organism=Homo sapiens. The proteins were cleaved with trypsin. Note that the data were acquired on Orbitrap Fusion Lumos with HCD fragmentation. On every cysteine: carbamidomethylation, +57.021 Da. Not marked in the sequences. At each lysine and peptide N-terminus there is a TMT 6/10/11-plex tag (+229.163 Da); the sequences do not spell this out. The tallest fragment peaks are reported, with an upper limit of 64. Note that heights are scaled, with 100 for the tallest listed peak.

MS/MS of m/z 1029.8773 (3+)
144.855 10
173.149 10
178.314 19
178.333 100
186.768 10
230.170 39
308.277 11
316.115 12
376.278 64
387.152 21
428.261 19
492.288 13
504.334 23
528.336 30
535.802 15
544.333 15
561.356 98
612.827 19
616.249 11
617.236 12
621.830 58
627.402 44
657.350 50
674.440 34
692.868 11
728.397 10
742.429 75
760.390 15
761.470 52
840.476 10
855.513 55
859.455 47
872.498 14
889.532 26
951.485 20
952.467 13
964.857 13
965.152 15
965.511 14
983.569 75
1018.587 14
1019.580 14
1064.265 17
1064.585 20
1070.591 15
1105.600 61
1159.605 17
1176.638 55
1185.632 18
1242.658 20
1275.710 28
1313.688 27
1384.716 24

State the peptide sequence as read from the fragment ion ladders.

In neutral form, the 3+ precursor at m/z 1029.8773 has a mass of 3086.610 Da.

From a start of water plus a proton (19.018), the y ions read from the C-terminal end:
y1 376.278: +357.260 = K(+229.16)
y2 504.334: +128.056 = Q
y3 561.356: +57.022 = G
y4 674.440: +113.084 = L/I
y5 761.470: +87.030 = S
y6 889.532: +128.062 = Q
y8 1105.600: +216.068 = a gap, perhaps D + T, or E + S
y9 1176.638: +71.038 = A
y10 1275.710: +99.072 = V
Taking the last y ion from MH+ leaves 1811.91 = a gap, not read here

Reading from the N-terminal end, the b series starts at a proton (1.007):
b? 528.336: +527.329 = a gap, not read here
b? 627.402: +99.066 = V
b? 742.429: +115.027 = D
b? 855.513: +113.084 = L/I
b? 983.569: +128.056 = Q
b? 1070.591: +87.022 = S
b? 1185.632: +115.041 = D
b? 1242.658: +57.026 = G
b? 1313.688: +71.030 = A
b? 1384.716: +71.028 = A

Joining the ladders at b 1384.716 and y 1275.710: 428.20 = a gap, not read here

These steps get as far as <gap 527.329>VDLQSDGAA<gap 428.20>VA<gap 216.068>QSLGQK, leaving the gaps open. Mass does not tell L from I, so L stands for either.

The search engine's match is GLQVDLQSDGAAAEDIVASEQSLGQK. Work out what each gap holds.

527.329 = [TMT6plex]-GLQ (calculated 527.327)
428.20 = AEDI (calculated 428.191)
216.068 = SE (calculated 216.075)
The whole peptide comes to 3086.614 Da, against 3086.610 measured.

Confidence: 0.99
Matched peaks:
ion	m/z
intact tag	230.170
internal AED	316.115
y1	376.278
internal AAED	387.152
y2	504.334
b3	528.336
y3-NH3	544.333
y3	561.356
b4	627.402
y4	674.440
b5	742.429
y5	761.470
b6	855.513
y6-NH3	872.498
y6	889.532
b7	983.569
b8	1070.591
y8	1105.600
y9-NH3	1159.605
y9	1176.638
b9	1185.632
b10	1242.658
y10	1275.710
b11	1313.688
b12	1384.716